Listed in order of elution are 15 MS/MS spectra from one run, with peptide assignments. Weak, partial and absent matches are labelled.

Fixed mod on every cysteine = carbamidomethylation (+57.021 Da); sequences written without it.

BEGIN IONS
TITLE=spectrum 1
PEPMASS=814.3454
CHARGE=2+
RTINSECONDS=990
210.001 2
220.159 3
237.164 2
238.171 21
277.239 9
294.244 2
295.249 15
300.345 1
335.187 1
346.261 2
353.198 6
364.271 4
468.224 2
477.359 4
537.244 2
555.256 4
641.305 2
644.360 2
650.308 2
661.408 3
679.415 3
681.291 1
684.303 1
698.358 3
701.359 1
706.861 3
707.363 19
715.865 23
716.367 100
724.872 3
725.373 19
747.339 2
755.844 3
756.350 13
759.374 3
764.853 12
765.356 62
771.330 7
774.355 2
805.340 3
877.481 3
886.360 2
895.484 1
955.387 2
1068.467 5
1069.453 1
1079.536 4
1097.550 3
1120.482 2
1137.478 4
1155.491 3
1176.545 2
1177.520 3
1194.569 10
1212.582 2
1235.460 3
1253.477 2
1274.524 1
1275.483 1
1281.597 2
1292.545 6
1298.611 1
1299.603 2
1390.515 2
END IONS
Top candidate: R(+6)K(+4)S(ph)LS(ph)DSESDDSK(+4), 0.99
Formula: C50[13C]6H90[2H]8N18O33P2
Species: Homo sapiens
Residues the ladder does not order: R1-K2, S3-S5, S12-K13
Annotation:
765.36,prec-98^2
238.17,y2
295.25,b2
277.24,b2-18
771.33,y7
353.20,y3
1292.55,b11-98
1068.47,y10-98
364.27,b3-98
555.26,y5
477.36,b4-98
759.37,b6-98
1235.46,y11-98
1177.52,b10-98
220.16,y2-18
805.34,prec-18^2
886.36,y8
955.39,y9-98
537.24,y5-18
468.22,y4
1390.52,b11
644.36,b5-98
335.19,y3-18
1275.48,b10
684.30,y6

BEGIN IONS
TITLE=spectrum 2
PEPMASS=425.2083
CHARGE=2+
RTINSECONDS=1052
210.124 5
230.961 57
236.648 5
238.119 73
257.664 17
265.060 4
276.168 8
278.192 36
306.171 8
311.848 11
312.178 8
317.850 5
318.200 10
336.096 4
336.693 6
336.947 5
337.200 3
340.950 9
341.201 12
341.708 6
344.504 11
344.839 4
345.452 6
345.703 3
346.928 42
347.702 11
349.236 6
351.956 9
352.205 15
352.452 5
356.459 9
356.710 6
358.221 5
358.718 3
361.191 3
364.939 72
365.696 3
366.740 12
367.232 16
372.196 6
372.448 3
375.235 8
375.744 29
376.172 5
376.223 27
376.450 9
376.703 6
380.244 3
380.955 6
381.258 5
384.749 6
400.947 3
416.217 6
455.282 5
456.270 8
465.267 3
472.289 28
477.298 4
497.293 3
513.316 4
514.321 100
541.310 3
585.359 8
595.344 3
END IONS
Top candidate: S(ph)PAPVHR(+6), 0.90
Formula: C27[13C]6H55N12O12P
Species: Homo sapiens
Residues the ladder does not order: P4-V5, H6-R7
Annotation:
514.32,y4
238.12,b3-98
376.22,prec-98^2
257.66,y4^2
318.20,y2
585.36,y5
341.71,y6^2
265.06,b2
336.10,b3
497.29,y4-17

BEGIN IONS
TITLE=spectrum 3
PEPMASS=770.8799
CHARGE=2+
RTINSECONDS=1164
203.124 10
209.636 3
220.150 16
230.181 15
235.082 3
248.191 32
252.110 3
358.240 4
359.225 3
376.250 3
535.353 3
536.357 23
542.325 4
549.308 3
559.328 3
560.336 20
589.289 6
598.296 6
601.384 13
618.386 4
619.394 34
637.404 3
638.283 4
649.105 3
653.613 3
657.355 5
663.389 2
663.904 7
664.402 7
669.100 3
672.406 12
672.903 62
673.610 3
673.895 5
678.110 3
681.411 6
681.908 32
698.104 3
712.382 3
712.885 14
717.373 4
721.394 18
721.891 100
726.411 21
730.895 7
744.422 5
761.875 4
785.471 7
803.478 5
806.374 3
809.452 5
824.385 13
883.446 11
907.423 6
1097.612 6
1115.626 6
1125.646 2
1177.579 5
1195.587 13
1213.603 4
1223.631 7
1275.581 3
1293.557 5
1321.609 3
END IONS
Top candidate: GR(+6)PSK(+4)T(ph)PS(ph)PSQPK(+4), 0.95
Formula: C52[13C]6H93[2H]8N19O25P2
Species: Homo sapiens
Residues the ladder does not order: G1-R2, P3-K5, P7-S8, P9-S10, P12-K13
Annotation:
721.89,prec-98^2
619.39,b6-98
248.19,y2
536.36,b5
726.41,y7-98
560.34,y5
220.15,b2
230.18,y2-18
1195.59,b11-98
824.39,y7
883.45,b8-98
203.12,b2-17
1223.63,y11-98
907.42,y8-98
598.30,b11-98^2
1293.56,b11
761.88,prec-18^2
542.33,y5-18
717.37,b6
638.28,b11-18^2
358.24,y3-18
359.23,y3-17
1321.61,y11
376.25,y3
806.37,y7-18

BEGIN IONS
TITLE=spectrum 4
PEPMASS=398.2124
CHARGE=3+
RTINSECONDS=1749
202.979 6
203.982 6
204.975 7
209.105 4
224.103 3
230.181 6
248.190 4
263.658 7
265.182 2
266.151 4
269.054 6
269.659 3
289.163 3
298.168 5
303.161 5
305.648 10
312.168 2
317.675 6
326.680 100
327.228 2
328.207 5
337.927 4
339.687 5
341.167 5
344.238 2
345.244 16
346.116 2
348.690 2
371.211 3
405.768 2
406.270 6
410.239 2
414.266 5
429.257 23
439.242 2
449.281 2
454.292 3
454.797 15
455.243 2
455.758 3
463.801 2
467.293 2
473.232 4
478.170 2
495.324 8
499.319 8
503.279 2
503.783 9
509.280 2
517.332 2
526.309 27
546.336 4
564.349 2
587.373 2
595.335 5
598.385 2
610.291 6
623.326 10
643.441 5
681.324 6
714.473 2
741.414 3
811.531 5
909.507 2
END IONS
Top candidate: GEPPAPK(+4)S(ph)PPK(+4), 0.99
Formula: C50H74[2H]8N13O18P
Species: Homo sapiens
Residues the ladder does not order: G1-E2, P4-A5, P6-S8, P10-K11
Annotation:
345.24,y3
454.80,y9-98^2
503.78,y9^2
406.27,y8-98^2
230.18,y2-18
414.27,y4-98
643.44,y6-98
811.53,y8-98
248.19,y2
741.41,y6
371.21,y6^2
909.51,y8
714.47,y7-98

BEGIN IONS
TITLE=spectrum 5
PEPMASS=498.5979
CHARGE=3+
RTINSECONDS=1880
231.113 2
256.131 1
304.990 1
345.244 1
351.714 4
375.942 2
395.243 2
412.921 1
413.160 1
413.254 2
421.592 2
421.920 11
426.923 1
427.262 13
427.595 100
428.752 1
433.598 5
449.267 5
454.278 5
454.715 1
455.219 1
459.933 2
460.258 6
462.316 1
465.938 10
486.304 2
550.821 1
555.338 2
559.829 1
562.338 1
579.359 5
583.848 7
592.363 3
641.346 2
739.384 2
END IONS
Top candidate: DPGGR(+6)PS(ph)R(+6)PSTLR(+6), 0.70
Annotation:
465.94,prec-98^3
579.36,y5
454.28,y8-98^2
592.36,y11-98^2
641.35,y11^2
562.34,y5-17

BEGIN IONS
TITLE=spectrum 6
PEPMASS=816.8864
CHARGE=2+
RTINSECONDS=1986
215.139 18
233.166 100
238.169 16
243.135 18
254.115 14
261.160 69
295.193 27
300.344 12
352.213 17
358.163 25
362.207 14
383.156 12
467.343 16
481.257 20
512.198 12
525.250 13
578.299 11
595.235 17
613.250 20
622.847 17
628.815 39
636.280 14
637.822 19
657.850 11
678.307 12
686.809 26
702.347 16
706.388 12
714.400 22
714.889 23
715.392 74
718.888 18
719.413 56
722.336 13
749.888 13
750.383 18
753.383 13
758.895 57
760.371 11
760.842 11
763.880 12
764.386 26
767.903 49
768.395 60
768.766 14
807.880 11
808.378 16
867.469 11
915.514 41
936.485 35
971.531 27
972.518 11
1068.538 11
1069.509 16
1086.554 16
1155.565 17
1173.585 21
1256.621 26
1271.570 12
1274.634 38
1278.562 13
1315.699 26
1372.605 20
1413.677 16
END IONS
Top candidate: LFTSDSSTT(ph)K(+4)ENSK(+4), 0.30 / LFTSDS(ph)STTK(+4)ENSK(+4), 0.25 / LFTSDSST(ph)TK(+4)ENSK(+4), 0.25 / LFTSDSS(ph)TTK(+4)ENSK(+4), 0.20
The fragments leave the site open.
Species: Homo sapiens
Annotation (best match):
233.17,a2
261.16,b2
767.90,prec-98^2
1274.63,y12-98
971.53,y9-98
686.81,y12^2
1173.59,y11-98
481.26,y4
1372.61,y12
637.82,y12-98^2
352.21,y3
808.38,prec-17^2
1069.51,y9
1086.55,y10-98
238.17,y2
636.28,y11^2
362.21,b3
1271.57,y11
678.31,y12-17^2
807.88,prec-18^2

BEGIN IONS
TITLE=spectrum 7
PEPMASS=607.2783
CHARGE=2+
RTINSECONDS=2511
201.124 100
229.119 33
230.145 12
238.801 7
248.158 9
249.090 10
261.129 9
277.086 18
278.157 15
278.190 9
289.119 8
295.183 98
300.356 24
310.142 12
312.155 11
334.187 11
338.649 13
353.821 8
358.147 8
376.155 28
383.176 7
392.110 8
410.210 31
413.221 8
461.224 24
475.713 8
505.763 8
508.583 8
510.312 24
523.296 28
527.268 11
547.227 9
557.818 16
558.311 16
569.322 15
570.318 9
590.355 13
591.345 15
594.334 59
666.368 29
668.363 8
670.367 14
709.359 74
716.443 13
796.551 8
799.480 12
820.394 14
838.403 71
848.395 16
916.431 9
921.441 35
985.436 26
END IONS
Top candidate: DIM(ox)EDAIDNR(+6), 0.99
Formula: C41[13C]6H78N14O21S
Species: Homo sapiens
Residues the ladder does not order: D1-I2, N9-R10
Annotation:
201.12,a2
295.18,y2
709.36,y6
838.40,y7
594.33,y5
921.44,y8-64
229.12,b2
410.21,y3
376.16,b3
523.30,y4
985.44,y8
277.09,int M(ox)E
278.16,y2-17
820.39,y7-18
312.16,b3-64
249.09,int M(ox)E-28
261.13,int IM(ox)
358.15,b3-18

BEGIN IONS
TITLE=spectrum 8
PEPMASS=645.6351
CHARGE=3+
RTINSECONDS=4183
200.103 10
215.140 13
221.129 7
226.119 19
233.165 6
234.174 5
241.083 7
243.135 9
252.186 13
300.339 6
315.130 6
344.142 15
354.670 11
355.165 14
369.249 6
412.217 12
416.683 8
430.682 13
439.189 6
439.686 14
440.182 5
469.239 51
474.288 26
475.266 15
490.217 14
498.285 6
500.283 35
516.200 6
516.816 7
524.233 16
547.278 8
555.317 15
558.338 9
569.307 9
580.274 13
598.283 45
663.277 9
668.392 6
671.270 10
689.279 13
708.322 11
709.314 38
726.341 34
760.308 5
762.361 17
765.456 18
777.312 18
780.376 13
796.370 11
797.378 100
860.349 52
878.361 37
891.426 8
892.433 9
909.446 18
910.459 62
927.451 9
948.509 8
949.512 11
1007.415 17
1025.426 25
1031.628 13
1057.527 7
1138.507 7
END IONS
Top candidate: K(+4)TS(ph)DFNTFLAQEGCTK(+4), 0.75 / K(+4)T(ph)SDFNTFLAQEGCTK(+4), 0.25
The fragments leave the site open.
Species: Homo sapiens
Annotation (best match):
797.38,y7
910.46,y8
860.35,b7-18
469.24,y4
598.28,y5
709.31,y6-17
878.36,b7
726.34,y6
1025.43,b8
226.12,y4-18^2
777.31,b6
1007.42,b8-18
439.69,b7^2
355.17,y6-17^2
430.68,b7-18^2
780.38,b7-98
252.19,y2
580.27,y5-18
412.22,y3
708.32,y6-18
354.67,y6-18^2
200.10,int AQ
927.45,b8-98
663.28,b5
1057.53,y9
1138.51,b9
516.20,b4
315.13,int QEG
234.17,b2

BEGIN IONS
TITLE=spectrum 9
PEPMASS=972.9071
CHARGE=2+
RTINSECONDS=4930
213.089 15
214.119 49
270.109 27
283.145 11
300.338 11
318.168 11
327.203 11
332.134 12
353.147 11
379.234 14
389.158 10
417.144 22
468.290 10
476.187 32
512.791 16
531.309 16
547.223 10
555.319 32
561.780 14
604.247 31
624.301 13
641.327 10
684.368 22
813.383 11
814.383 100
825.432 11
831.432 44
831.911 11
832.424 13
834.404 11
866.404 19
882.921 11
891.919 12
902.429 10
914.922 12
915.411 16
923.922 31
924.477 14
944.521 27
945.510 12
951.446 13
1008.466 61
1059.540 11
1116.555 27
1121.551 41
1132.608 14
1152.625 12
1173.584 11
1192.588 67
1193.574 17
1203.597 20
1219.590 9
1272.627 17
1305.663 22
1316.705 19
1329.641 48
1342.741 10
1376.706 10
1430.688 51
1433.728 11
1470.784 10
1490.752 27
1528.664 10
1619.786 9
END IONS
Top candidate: DPGM(ox)TGS(ph)SGDIFESSSLR(+6), 0.98
Formula: C69[13C]6H120N21O35PS
Species: Homo sapiens
Residues the ladder does not order: D1-P2, T5-S7, S15-R18
Annotation:
1430.69,y14-98
1329.64,y13-98
831.43,y7
555.32,y5
923.92,prec-98^2
270.11,b3
1116.56,y10
944.52,y8
684.37,y6
417.14,b4
1203.60,y11
866.40,y17-98^2
1272.63,y12-98
213.09,b2
353.15,b4-64
1059.54,y9
1528.66,y14
468.29,y4

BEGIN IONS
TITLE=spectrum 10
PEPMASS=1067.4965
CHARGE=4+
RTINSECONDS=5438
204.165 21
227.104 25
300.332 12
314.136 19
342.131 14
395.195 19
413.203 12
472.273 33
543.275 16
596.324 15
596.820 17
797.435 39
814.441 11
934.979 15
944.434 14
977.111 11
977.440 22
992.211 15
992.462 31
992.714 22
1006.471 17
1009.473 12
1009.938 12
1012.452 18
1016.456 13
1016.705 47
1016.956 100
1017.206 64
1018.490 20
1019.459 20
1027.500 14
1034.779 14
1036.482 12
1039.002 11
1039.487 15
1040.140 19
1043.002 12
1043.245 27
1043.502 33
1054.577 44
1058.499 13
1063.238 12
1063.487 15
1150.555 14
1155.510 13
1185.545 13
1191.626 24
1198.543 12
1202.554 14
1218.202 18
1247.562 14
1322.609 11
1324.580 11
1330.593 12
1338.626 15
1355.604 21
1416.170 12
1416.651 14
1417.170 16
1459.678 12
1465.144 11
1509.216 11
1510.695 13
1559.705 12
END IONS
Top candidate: AK(+4)PESVSTCSVTS(ph)PDDMSTK(+4)SDDSFQSLHGSLPLDSFSK(+4), 0.10 / AK(+4)PES(ph)VSTCSVTSPDDMSTK(+4)SDDSFQSLHGSLPLDSFSK(+4), 0.10 / AK(+4)PESVSTCSVTSPDDMS(ph)TK(+4)SDDSFQSLHGSLPLDSFSK(+4), 0.10 / AK(+4)PESVS(ph)TCSVTSPDDMSTK(+4)SDDSFQSLHGSLPLDSFSK(+4), 0.05
The fragments leave the site open.
Annotation (best match):
1016.96,y37^4+i
1017.21,y37^4+2i
1016.71,y37^4
1054.58,y10
797.44,y7
1043.50,prec-98^4+2i
472.27,y4
1043.25,prec-98^4+i
1191.63,y11
204.17,b2
314.14,int PES
1063.49,prec-17^4+i
934.98,y17^2
596.32,y11^2
1416.65,y26-17^2
1027.50,y19-17^2
1150.56,b11
1416.17,y26-18^2
1459.68,y27-98^2
1063.24,prec-17^4
413.20,int PESV
1043.00,prec-98^4

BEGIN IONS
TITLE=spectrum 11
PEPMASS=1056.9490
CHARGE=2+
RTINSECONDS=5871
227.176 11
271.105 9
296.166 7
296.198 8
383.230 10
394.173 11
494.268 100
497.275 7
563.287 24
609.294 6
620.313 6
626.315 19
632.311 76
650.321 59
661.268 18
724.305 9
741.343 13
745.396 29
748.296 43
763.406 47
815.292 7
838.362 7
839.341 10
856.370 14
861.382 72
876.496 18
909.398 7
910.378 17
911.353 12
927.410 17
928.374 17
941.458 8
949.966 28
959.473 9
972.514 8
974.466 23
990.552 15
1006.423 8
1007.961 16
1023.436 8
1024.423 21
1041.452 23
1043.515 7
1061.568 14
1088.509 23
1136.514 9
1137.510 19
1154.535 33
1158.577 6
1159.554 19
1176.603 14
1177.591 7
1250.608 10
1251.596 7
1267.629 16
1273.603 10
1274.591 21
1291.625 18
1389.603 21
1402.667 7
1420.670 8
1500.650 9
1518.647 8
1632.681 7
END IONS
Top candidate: LLS(ph)SNEDDANILSS(ph)PTDR(+6), 0.90 / LLSS(ph)NEDDANILSS(ph)PTDR(+6), 0.05
The fragments leave the site open.
Formula: C73[13C]6H133N23O40P2
Species: Homo sapiens
Residues the ladder does not order: P15-T16, D17-R18
Annotation (best match):
494.27,y4
861.38,y7
650.32,y6-98
763.41,y7-98
748.30,y6
1154.54,b11-98
563.29,y5-98
1041.45,b10-98
1088.51,y9
974.47,y8
1389.60,y12
1159.55,y10
626.32,b6-98
1291.63,y12-98
661.27,y5
876.50,y8-98
927.41,b9-98
1267.63,b12-98
1007.96,prec-98^2
1061.57,y10-98
1176.60,y11-98
856.37,b8-98
741.34,b7-98
394.17,b3
227.18,b2
383.23,b4-98
1500.65,y13-18
1420.67,y13-98
1518.65,y13
296.20,b3-98
497.28,b5-98
296.17,y2
1632.68,y14

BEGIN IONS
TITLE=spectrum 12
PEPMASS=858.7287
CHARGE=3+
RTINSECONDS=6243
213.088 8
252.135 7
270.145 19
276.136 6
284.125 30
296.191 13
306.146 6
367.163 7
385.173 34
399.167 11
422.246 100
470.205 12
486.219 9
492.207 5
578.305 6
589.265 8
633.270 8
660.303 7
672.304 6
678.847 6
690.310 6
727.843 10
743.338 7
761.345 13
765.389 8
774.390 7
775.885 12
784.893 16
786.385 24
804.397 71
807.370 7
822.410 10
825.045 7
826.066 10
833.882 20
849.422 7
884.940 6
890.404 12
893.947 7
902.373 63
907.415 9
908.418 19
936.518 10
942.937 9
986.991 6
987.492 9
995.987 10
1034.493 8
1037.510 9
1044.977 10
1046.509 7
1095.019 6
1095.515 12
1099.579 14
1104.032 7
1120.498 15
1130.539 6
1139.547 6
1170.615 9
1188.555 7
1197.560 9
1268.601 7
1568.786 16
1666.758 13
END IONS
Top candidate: TPADTGFAFPDWAYK(+4)PESS(ph)PGSR(+6), 0.75 / TPADTGFAFPDWAYK(+4)PES(ph)SPGSR(+6), 0.20
The fragments leave the site open.
Species: Homo sapiens
Annotation (best match):
422.25,y4
804.40,y8-98
902.37,y8
385.17,b4
284.13,int PAD
833.88,y14^2
908.42,b9
270.15,b3
784.89,y14-98^2
1568.79,y14-98
1120.50,b11
1099.58,y10-98
296.19,int YK(+4)
1666.76,y14
761.35,b8
890.40,b9-18
1095.52,y19^2
470.21,int PDWA
399.17,int PDW
826.07,prec-98^3
995.99,y18-98^2
1044.98,y18^2
936.52,y9-98
727.84,y12^2
942.94,y16^2
1197.56,y10
907.42,y15^2
486.22,b5
1170.62,y11-98
633.27,int PDWAY
1034.49,y9
765.39,int PDWAYK(+4)
589.27,int PADTGF
213.09,int PD
893.95,y16-98^2
1268.60,y11
825.05,y22^3
1104.03,y20-98^2
1046.51,y19-98^2
252.14,b3-18
743.34,b8-18
367.16,b4-18
678.85,y12-98^2
276.14,int GFA
578.31,y6-98
672.30,b7-18
690.31,b7
1139.55,y21-98^2
306.15,int TGF

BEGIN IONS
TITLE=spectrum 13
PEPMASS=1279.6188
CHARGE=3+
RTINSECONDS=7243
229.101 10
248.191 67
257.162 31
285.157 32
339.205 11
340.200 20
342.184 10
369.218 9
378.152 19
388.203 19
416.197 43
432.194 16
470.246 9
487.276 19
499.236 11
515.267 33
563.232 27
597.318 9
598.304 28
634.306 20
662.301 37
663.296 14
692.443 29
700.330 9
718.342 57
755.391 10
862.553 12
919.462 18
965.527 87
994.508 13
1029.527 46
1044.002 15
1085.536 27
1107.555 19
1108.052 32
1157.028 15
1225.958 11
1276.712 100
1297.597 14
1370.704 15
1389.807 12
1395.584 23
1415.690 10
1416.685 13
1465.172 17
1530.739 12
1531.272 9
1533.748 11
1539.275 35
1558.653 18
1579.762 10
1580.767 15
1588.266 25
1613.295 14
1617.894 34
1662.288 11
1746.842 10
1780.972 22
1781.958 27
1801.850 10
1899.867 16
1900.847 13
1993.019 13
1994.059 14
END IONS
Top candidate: AGGVMVM(ox)PEGADTVSR(+6)PS(ph)PDYPMLPTIPLSAFSDPK(+4), 0.65 / AGGVMVM(ox)PEGADTVS(ph)R(+6)PSPDYPMLPTIPLSAFSDPK(+4), 0.10 / AGGVMVM(ox)PEGADT(ph)VSR(+6)PSPDYPMLPTIPLSAFSDPK(+4), 0.10
The fragments leave the site open.
Species: Homo sapiens
Annotation (best match):
1276.71,y12
965.53,y9
248.19,y2
416.20,b5
662.30,b7
1539.28,y29-98^2
1617.89,y15
515.27,b6
285.16,b4
257.16,a4
598.30,b7-64
1588.27,y29^2
1780.97,y16
634.31,a7
388.20,a5
378.15,int MVM(ox)
1580.77,b16
1993.02,y18
1530.74,y28-18^2
1389.81,y13
1579.76,y29-17^2
1746.84,b18-98
755.39,y7
229.10,int PM
342.18,int PML
597.32,y5

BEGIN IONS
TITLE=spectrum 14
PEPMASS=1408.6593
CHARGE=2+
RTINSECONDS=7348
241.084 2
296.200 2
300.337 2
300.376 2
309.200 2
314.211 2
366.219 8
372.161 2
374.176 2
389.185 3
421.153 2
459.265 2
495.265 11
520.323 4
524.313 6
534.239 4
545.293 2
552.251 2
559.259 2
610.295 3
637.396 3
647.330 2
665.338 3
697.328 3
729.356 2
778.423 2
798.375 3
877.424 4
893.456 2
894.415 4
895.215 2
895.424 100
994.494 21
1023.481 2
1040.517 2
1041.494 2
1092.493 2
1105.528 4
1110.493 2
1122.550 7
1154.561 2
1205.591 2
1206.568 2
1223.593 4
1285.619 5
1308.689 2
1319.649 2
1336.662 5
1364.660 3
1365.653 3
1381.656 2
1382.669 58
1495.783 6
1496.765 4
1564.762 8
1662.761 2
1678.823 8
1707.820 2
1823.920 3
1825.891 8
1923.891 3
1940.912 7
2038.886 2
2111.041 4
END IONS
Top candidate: LLSYMGLDFNS(ph)LPYQVPTSDEGGAR(+6), 0.99
Formula: C115[13C]6H185N30O43PS
Species: Homo sapiens
Residues the ladder does not order: L1-S3, Y4-G6, G23-R25
Annotation:
895.42,y9
1382.67,y13
994.49,y10
495.27,y5
1564.76,y15-98
366.22,y4
1825.89,y17-98
1678.82,y16-98
1940.91,y18-98
1122.55,y11
1495.78,y14
1336.66,b12-98
1285.62,y12
1223.59,b11-98
2111.04,y20-98
877.42,y9-18
1105.53,y11-17
697.33,y7
1365.65,y13-17
1823.92,b16-98
1923.89,y17
798.38,y8
665.34,b6
1364.66,y13-18
610.30,y6
389.19,int PYQ
2038.89,y18
647.33,b6-18
1662.76,y15
893.46,b8
296.20,b3-18
314.21,b3
1154.56,b10
309.20,y3
1040.52,b9
778.42,b7
459.27,b4-18

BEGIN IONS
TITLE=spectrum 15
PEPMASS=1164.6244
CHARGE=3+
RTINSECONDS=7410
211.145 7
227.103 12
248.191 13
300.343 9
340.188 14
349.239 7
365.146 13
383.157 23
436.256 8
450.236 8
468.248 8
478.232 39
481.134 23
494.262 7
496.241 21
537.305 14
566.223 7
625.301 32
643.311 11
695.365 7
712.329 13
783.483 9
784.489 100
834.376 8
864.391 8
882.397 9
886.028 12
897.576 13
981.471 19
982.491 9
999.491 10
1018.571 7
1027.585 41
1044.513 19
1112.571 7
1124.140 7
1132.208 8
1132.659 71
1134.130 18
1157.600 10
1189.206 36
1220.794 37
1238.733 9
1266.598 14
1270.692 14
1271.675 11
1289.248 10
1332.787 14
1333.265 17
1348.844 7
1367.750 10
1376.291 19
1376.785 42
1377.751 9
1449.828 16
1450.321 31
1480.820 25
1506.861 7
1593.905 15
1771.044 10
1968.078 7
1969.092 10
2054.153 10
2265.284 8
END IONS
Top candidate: SS(ph)PELFSSTVLPLPADSPTHQPLLLPPLQTPK(+4), 0.55 / S(ph)SPELFSSTVLPLPADSPTHQPLLLPPLQTPK(+4), 0.40
The fragments leave the site open.
Species: Homo sapiens
Annotation (best match):
784.49,y7
1132.66,y21^2
1376.79,y26^2+i
1027.59,y19^2
1220.79,y11
1189.21,y22^2
1450.32,y27^2+i
481.13,b4
383.16,b4-98
496.24,b5-98
1376.29,y26^2
1449.83,y27^2
340.19,int PEL
537.31,int PPLQT
1332.79,y25^2
248.19,y2
897.58,y8
886.03,y16^2
227.10,int PE
643.31,b6-98
2054.15,y19
1771.04,y16
1289.25,y24^2
1238.73,y23^2
436.26,int PPLQ
349.24,y3
1124.14,y21-17^2
494.26,int PLPAD
1348.84,y12
211.15,int LP
1018.57,y19-18^2

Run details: In terms of species, the sample is from Homo sapiens. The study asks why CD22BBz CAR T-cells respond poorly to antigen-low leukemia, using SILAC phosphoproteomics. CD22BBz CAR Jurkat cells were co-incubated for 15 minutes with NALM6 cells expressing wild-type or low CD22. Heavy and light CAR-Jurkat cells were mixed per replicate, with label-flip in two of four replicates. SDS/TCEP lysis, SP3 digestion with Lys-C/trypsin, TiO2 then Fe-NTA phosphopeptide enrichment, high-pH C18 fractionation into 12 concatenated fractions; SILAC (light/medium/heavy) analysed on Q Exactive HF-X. The sample: strain: Jurkat (CD22BBz CAR clone) co-incubated with NALM6; material: cells; time: 15 min co-incubation; extract: phosphopeptides (TiO2 and Fe-NTA enrichment); fraction: high pH fraction 11. Proteins were cut into peptides with trypsin. Run on Q Exactive HF-X, fragmented with HCD.